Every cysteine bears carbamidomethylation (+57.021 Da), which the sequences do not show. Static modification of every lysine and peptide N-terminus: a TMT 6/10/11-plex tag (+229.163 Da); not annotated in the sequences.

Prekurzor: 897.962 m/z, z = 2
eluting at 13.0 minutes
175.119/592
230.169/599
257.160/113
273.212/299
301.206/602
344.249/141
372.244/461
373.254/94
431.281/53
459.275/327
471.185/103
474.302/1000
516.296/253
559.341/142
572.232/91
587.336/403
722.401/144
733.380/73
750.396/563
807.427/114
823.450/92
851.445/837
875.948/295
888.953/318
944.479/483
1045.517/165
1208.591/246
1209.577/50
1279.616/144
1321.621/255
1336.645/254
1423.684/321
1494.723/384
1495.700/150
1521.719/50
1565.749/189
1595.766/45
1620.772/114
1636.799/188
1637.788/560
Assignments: 175.119: y1; 230.169: cleaved tag; 257.160: y2-NH3; 273.212: a1; 301.206: b1; 344.249: a2; 372.244: b2; 373.254: y3; 431.281: a3; 459.275: b3; 471.185: int(PNSGD); 474.302: y4; 516.296: b4; 559.341: a5; 572.232: int(PNSGDT); 587.336: b5; 722.401: a6; 733.380: y7; 750.396: b6; 823.450: a7; 851.445: b7; 888.953: precursor-H2O²⁺; 944.479: y9; 1045.517: y10; 1208.591: y11; 1279.616: y12; 1321.621: b12; 1336.645: y13; 1423.684: y14; 1494.723: y15; 1521.719: b14
Proposed peptide: AASGAYTPNSGDTVVR [very strong, 99%]
Mods: only the fixed ones; Molecular formula: C73[13C]4H124N21[15N]O27; Share of listed intensity explained: 85%; Backbone bonds with an ion: 12 of 15; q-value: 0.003; Termini: one end was not made by the enzyme

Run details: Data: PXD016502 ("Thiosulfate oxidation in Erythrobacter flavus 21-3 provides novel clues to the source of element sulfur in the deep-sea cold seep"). Sample: Qipengyuania flava. The digestion used trypsin. The instrument was Q Exactive Plus, and the fragmentation method was HCD.